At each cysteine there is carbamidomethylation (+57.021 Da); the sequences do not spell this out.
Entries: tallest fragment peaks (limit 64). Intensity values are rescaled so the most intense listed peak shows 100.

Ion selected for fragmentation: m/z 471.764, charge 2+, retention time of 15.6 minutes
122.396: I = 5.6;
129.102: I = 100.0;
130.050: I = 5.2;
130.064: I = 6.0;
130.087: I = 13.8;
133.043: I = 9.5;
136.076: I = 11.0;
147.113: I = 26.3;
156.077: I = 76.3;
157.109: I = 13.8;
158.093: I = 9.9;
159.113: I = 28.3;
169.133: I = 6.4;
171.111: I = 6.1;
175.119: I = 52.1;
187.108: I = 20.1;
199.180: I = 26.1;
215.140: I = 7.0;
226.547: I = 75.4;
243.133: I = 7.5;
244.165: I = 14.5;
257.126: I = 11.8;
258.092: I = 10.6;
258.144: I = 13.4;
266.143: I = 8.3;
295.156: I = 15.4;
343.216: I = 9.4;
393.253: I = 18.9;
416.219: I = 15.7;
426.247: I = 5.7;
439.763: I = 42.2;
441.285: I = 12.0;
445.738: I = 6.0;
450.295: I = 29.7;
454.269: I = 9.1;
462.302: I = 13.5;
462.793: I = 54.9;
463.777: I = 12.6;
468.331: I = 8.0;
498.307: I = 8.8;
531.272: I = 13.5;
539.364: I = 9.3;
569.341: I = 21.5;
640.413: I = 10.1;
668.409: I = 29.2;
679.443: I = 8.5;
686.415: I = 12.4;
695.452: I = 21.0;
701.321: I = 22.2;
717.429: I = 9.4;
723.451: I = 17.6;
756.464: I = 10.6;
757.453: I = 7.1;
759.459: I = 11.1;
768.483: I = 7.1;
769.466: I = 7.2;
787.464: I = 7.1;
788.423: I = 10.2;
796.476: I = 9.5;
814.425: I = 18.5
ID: RVIVAM[Oxidation]TH
Confidence: uncertain, 55%
Neutral mass: 941.513 Da
Explained peaks: y1 at 156.077, y2 at 257.126, precursor-CH4SO++ at 439.763, b4 at 468.331, b5 at 539.364, b6 at 686.415, b7-CH4SO at 723.451, a7 at 759.459, b7 at 787.464

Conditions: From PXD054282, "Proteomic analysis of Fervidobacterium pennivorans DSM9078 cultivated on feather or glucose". The biological material was derived from Fervidobacterium pennivorans DSM 9078. Recorded for this sample: strain: DSM 9078; genome: CP003260. Digest: trypsin. The data come from Orbitrap Exploris 480.